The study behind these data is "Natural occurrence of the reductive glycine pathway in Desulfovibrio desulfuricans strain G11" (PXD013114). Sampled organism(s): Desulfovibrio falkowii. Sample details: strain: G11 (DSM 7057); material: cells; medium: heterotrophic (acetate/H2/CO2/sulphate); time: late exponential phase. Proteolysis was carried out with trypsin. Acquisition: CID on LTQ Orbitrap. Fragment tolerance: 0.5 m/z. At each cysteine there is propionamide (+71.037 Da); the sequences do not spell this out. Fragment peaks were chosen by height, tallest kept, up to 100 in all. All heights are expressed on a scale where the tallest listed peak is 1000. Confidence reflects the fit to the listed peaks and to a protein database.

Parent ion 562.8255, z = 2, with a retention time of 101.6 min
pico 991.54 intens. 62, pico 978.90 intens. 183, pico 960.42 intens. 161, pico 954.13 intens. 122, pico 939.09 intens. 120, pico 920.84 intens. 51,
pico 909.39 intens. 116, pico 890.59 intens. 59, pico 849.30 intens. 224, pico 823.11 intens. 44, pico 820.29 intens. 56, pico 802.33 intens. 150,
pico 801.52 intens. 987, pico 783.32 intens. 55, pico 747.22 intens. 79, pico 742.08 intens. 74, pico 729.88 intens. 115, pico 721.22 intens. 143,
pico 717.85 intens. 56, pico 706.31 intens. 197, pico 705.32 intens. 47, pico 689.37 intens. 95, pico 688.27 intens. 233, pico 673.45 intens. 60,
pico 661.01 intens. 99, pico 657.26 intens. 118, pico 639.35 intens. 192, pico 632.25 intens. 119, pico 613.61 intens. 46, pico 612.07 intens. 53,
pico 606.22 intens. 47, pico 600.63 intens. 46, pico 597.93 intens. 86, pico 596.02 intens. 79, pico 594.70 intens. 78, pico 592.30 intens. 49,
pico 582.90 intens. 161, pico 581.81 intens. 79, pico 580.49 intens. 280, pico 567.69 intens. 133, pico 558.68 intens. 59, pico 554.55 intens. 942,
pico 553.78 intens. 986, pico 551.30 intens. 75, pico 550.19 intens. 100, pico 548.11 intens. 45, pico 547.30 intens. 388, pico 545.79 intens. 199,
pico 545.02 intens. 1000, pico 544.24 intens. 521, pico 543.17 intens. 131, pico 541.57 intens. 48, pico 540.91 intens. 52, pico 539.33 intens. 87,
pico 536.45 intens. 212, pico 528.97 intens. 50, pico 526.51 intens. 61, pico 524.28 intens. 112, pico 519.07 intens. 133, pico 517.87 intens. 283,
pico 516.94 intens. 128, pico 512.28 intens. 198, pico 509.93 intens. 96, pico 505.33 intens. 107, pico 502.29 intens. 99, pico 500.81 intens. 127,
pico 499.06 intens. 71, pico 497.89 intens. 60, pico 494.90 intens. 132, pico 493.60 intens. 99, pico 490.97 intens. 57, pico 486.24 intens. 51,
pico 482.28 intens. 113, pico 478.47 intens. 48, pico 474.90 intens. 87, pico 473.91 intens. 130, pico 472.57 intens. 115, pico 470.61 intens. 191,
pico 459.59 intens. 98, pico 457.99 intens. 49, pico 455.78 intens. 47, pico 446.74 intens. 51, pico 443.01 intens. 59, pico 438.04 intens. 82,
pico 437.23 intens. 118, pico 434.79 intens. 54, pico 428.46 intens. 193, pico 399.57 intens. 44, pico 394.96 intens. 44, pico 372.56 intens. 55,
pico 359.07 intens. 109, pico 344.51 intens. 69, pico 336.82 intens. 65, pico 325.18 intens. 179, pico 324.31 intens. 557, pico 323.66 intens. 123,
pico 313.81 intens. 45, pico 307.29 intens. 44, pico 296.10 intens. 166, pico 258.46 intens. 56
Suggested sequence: WHLVSIIEK
P(correct): 98%
Modifications: none | Theoretical neutral mass: 1123.6390 Da | Error: -2.3 ppm | Bonds covered: 4 of 8 | Protein match: Small ribosomal subunit protein uS17 (rpsQ, A0ABQ0E9I6) | Protein's organism: Desulfovibrio falkowii | Order taken from the database: W1-H2, I6-K9
Identified fragments:
| m/z | ion |
|---|---|
| 801.52 | y7 |
| 553.78 | parent-H2O++ |
| 324.31 | b2 |
| 536.45 | b4 |
| 296.10 | a2 |
| 802.33 | y7 13C |
| 437.23 | b3 |
| 502.29 | y4 |